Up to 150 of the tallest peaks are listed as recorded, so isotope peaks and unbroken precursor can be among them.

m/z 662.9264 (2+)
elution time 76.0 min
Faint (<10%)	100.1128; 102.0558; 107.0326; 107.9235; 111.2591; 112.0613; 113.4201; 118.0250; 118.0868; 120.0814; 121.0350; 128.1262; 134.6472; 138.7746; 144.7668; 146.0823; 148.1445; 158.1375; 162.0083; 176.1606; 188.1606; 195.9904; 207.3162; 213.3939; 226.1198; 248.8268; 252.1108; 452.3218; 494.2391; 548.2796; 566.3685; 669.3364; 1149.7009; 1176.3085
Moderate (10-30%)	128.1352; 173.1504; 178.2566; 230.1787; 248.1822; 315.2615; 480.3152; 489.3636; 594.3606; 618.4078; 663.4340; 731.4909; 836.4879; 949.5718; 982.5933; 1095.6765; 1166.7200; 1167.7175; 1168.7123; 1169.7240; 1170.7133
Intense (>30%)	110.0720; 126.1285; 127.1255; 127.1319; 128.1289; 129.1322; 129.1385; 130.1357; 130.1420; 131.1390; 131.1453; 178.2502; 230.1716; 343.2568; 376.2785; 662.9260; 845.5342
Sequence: [TMT6plex]-LHNLELK[TMT6plex]
ID confidence: 0.99
Molecular formula: C55[13C]8H107N13[15N]2O15
Monoisotopic mass: 1323.8280 Da
Error: +7.7 ppm
Share of listed intensity explained: 75%
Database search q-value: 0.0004
Species: Desulfitobacterium hafniense
Measured neutral mass: 1323.838 Da
Annotated peaks:
102.0558,E immonium
110.0720,H immonium
126.1285,reporter ion
127.1255,reporter ion
127.1319,reporter ion
128.1262,reporter ion
128.1289,reporter ion
128.1352,reporter ion
129.1322,reporter ion
129.1385,reporter ion
130.1357,reporter ion
130.1420,reporter ion
131.1390,reporter ion
131.1453,reporter ion
230.1716,intact tag
252.1108,internal HN
315.2615,a1
343.2568,b1
376.2785,y1
452.3218,a2
480.3152,b2
489.3636,y2
494.2391,internal HNLE
566.3685,a3
594.3606,b3
618.4078,y3
662.9260,p++
731.4909,y4
836.4879,b5
845.5342,y5
949.5718,b6
982.5933,y6

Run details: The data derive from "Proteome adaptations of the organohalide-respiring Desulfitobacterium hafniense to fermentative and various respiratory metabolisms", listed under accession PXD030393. The origin of the sample is Desulfitobacterium hafniense DCB-2. Conditions of this sample: strain: DCB-2; material: cells; extract: OFF-Gel peptide fraction; fraction: 09. Proteins were cut into peptides with trypsin. For these measurements the instrument was Orbitrap Fusion Lumos and fragmentation was done by HCD.